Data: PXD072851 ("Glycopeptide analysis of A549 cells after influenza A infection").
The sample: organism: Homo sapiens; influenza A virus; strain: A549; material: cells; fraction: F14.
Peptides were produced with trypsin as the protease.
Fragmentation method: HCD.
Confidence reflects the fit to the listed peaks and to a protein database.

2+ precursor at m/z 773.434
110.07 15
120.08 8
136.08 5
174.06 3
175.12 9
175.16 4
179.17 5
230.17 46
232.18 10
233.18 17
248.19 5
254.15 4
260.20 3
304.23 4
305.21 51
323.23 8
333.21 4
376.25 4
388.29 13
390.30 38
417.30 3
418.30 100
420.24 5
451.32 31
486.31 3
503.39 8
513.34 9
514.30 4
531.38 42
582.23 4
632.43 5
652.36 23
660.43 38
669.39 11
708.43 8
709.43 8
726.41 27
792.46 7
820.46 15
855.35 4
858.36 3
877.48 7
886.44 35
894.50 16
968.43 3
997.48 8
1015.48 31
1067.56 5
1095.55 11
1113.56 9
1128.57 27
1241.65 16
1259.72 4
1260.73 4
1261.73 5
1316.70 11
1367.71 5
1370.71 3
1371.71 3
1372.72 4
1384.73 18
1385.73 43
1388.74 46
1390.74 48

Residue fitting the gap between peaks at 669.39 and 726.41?
The match is glycine (G): gap 57.02, residue mass 57.02.

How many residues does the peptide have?
The peptide is 7 residues long.

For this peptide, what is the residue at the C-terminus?
K (lysine).

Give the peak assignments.
y1 (451.32) | y2 (669.39) | y3 (726.41) | y4 (886.44) | y5 (1015.48) | y6 (1128.57) | b1 (418.30) | b2 (531.38) | b3 (660.43) | b4 (820.46) | b5 (877.48) | b6 (1095.55) | y2-NH3 (652.36) | y5-H2O (997.48) | a1 (390.30) | a2 (503.39) | a3 (632.43) | a4 (792.46) | a6 (1067.56) | whole tag (305.21)

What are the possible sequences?
(+304.21)-LIEC(+57.02)GW(+31.99)K(+304.21) [0.90]

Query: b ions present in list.
b1, b2, b3, b4, b5 and b6.

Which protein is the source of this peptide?
Transcription and mRNA export factor ENY2 (ENY2, Q9NPA8, Homo sapiens), residues 37 to 43.

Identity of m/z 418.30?
The ion observed at m/z 418.30 is b1. It represents the first residue (L), charge 1+.